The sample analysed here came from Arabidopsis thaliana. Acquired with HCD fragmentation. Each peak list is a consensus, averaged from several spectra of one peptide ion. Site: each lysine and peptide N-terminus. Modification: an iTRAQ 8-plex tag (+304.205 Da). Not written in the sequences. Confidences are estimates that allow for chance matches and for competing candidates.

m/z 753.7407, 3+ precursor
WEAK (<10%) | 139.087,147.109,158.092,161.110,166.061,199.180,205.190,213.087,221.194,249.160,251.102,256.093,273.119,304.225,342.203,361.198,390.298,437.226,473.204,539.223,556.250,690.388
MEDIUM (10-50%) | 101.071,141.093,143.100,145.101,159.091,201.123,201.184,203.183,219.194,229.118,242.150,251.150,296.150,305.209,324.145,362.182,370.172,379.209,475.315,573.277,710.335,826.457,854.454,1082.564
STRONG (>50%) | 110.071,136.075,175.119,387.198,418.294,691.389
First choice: LGTDYIDLLQIHWPDR
Estimated confidence: 0.99
Other contenders: none
Mods: only the fixed ones
Formula: C97[13C]7H159N26[15N]O29
Matched intensity: 82%
Residues the ladder does not order: T3-D4, I6-D7, L8-I11, P14-D15
Annotated peaks: 101.071: Imm-Q, 110.071: Imm-H, 136.075: Imm-Y, 158.092: y1-NH3+, 159.091: Imm-W, 175.119: y1+, 201.123: internal ID-CO, 213.087: internal PD, 229.118: internal ID, 242.150: internal LQ, 251.150: internal IH, 273.119: y2-NH3+, 296.150: internal HW-CO, 305.209: tag ion, 324.145: internal HW, 342.203: internal IDL, 370.172: y3-NH3+, 379.209: internal QIH, 387.198: y3+, 390.298: a1+, 418.294: b1+, 437.226: internal IHW, 475.315: b2+, 556.250: y4-NH3+, 573.277: y4+, 691.389: b4+, 710.335: y5+, 826.457: a5+, 854.454: b5+, 1082.564: b7+